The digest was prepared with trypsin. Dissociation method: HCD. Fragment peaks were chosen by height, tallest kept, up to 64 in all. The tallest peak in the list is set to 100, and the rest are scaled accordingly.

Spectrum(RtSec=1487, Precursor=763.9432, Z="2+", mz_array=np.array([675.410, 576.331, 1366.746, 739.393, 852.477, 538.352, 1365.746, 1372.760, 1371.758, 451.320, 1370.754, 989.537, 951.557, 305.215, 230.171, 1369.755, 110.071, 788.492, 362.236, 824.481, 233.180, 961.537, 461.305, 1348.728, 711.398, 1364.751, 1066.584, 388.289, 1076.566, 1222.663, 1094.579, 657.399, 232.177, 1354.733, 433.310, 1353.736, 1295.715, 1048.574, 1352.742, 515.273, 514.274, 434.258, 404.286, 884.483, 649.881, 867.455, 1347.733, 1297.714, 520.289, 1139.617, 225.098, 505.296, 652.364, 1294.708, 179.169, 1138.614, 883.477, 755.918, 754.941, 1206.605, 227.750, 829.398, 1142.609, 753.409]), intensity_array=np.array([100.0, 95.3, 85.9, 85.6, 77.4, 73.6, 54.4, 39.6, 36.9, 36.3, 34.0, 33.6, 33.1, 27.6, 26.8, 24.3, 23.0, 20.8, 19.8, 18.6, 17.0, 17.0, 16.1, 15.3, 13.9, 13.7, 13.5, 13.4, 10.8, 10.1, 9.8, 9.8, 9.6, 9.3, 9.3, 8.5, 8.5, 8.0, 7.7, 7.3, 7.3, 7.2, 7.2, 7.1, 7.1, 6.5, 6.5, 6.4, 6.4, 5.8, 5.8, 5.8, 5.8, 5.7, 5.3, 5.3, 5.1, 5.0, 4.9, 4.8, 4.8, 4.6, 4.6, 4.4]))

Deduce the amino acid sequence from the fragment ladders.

For precursor m/z 763.9432 and charge 2+: neutral mass 1525.872 Da.

y series from the C-terminal end, starting value H2O + H+ (19.018):
y1 451.320: +432.302 = K(+304.21)
y2 538.352: +87.032 = S
y3 675.410: +137.058 = H
y4 788.492: +113.082 = L/I
y5 951.557: +163.065 = Y
y6 1066.584: +115.027 = D
Mass difference, last y ion to MH+: 460.30 = tentatively R, or G + V, after taking off the terminal +304.21, order unknown

b ions, from the N-terminus, starting at a proton (1.007):
b1 362.236: +361.229 = G with the terminal +304.21
b2 461.305: +99.069 = V
b3 576.331: +115.026 = D
b4 739.393: +163.062 = Y
b5 852.477: +113.084 = L/I
b6 989.537: +137.060 = H
b7 1076.566: +87.029 = S
Difference between MH+ less water and the last b ion: 432.30 = K(+304.21)

This spectrum was matched to (+304.21)-GVDYIHSK(+304.21), which has a computed mass of 1525.875 Da. The mass differences alone cannot distinguish L from I.

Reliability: 0.99
Peak assignments: y_3 675.410; b_3 576.331; b_4 739.393; b_5 852.477; y_2 538.352; y_1 451.320; b_6 989.537; y_5 951.557; tag ion 305.215; imm H 110.071; y_4 788.492; b_1 362.236; a_5 824.481; a_6 961.537; b_2 461.305; a_4 711.398; y_6 1066.584; b_7 1076.566; y_3-H2O 657.399; a_2 433.310; y_6-H2O 1048.574; HS internal 225.098; precursor-H2O^2+ 754.941